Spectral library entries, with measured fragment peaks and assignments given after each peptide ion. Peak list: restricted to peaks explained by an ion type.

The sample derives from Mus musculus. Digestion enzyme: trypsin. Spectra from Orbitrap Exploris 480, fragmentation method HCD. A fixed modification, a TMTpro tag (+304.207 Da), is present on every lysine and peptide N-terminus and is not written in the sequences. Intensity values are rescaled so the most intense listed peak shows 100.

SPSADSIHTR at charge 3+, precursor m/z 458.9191
* 158.094 Th / 5 y1-NH3
* 175.120 Th / 38 y1
* 198.113 Th / 5 y3-H2O++
* 207.118 Th / 19 y3++
* 239.116 Th / 6 internal-HT
* 263.661 Th / 4 y4++
* 276.169 Th / 21 y2
* 305.217 Th / 8 intact tag
* 364.254 Th / 8 a1
* 371.159 Th / 4 internal-PSAD
* 392.249 Th / 100 b1
* 395.218 Th / 4 y3-H2O
* 396.202 Th / 12 y3-NH3
* 413.229 Th / 48 y3
* 526.314 Th / 15 y4
* 548.341 Th / 8 a3
* 558.325 Th / 34 b3-H2O
* 576.336 Th / 33 b3
* 595.335 Th / 4 y5-H2O
* 613.347 Th / 41 y5
* 619.378 Th / 5 a4
* 647.373 Th / 11 b4
* 710.363 Th / 4 y6-H2O
* 711.344 Th / 4 y6-NH3
* 728.374 Th / 33 y6
* 762.400 Th / 17 b5
* 799.411 Th / 18 y7
* 831.422 Th / 5 b6-H2O
* 849.435 Th / 8 b6
* 868.434 Th / 5 y8-H2O
* 886.444 Th / 15 y8
* 965.487 Th / 4 y9-H2O
* 983.499 Th / 8 y9
Probability: 99%

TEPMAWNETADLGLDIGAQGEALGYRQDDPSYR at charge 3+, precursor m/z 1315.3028
* 136.077 Th / 1 imm Y
* 158.094 Th / 1 y1-NH3
* 159.093 Th / 2 imm W
* 175.120 Th / 10 y1
* 300.140 Th / 2 internal-PMA
* 305.217 Th / 2 intact tag
* 321.158 Th / 2 y2-NH3
* 338.185 Th / 1 y2
* 378.269 Th / 1 a1
* 406.265 Th / 5 b1
* 504.261 Th / 4 y4-H2O
* 505.244 Th / 4 y4-NH3
* 507.314 Th / 3 a2
* 517.299 Th / 1 b2-H2O
* 522.271 Th / 100 y4
* 535.309 Th / 11 b2
* 632.362 Th / 1 b3
* 637.298 Th / 8 y5
* 720.851 Th / 1 y12++
* 721.353 Th / 1 y12++ isotope
* 735.408 Th / 2 a4
* 763.404 Th / 6 b4
* 834.442 Th / 7 b5
* 992.526 Th / 1 a6
* 998.487 Th / 5 y18++
* 998.989 Th / 8 y18++ isotope
* 1020.520 Th / 3 b6
* 1134.566 Th / 2 b7
* 1197.599 Th / 3 y22++
* 1198.098 Th / 6 y22++ isotope
* 1239.551 Th / 1 y10-NH3
* 1263.609 Th / 1 b8
* 1264.611 Th / 2 b8 isotope
* 1364.661 Th / 1 b9
* 1550.726 Th / 2 b11
Probability: 99%

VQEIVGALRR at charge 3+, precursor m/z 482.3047
* 158.093 Th / 5 y1-NH3
* 175.120 Th / 83 y1
* 258.110 Th / 11 internal-QE
* 286.686 Th / 5 y5++
* 305.215 Th / 11 intact tag
* 336.221 Th / 13 y6++
* 376.289 Th / 9 a1
* 392.763 Th / 21 y7++
* 398.253 Th / 7 internal-GALR
* 404.285 Th / 53 b1
* 498.318 Th / 7 y4-NH3
* 512.801 Th / 4 y9-NH3++
* 521.315 Th / 11 y9++
* 532.344 Th / 51 b2
* 555.339 Th / 47 y5-NH3
* 572.365 Th / 39 y5
* 633.393 Th / 11 a3
* 654.407 Th / 37 y6-NH3
* 661.387 Th / 100 b3
* 671.434 Th / 30 y6
* 746.476 Th / 6 a4
* 767.490 Th / 9 y7-NH3
* 774.472 Th / 21 b4
* 784.519 Th / 10 y7
* 896.534 Th / 13 y8-NH3
* 913.563 Th / 8 y8
* 1024.595 Th / 20 y9-NH3
* 1041.621 Th / 14 y9
Probability: 99%

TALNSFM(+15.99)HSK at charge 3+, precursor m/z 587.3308
* 120.081 Th / 100 imm F
* 225.099 Th / 7 internal-HS
* 305.215 Th / 22 intact tag
* 329.206 Th / 15 y3-H2O++
* 338.211 Th / 6 y3++
* 406.264 Th / 8 b1
* 451.322 Th / 73 y1
* 477.301 Th / 31 b2
* 520.345 Th / 5 y2-H2O
* 538.355 Th / 68 y2
* 565.996 Th / 6 prec-CH4SO+++
* 566.329 Th / 7 prec-CH4SO+++ isotope
* 590.386 Th / 40 b3
* 675.413 Th / 25 y3
* 704.429 Th / 31 b4
* 758.452 Th / 14 y4-CH4SO
* 773.451 Th / 17 b5-H2O
* 791.462 Th / 25 b5
* 910.540 Th / 11 a6
* 938.532 Th / 17 b6
* 1021.571 Th / 7 b7-CH4SO
Probability: 99%

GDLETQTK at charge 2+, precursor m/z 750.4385
* 305.217 Th / 64 intact tag
* 362.239 Th / 11 b1
* 451.323 Th / 100 y1
* 477.266 Th / 66 b2
* 552.373 Th / 39 y2
* 590.351 Th / 19 b3
* 680.430 Th / 31 y3
* 719.392 Th / 59 b4
* 741.432 Th / 15 prec-H2O++
* 781.480 Th / 46 y4
* 792.447 Th / 23 a5
* 820.444 Th / 24 b5
* 910.523 Th / 20 y5
* 930.493 Th / 13 b6-H2O
* 948.501 Th / 22 b6
* 1023.608 Th / 30 y6
* 1049.550 Th / 22 b7
Probability: 99%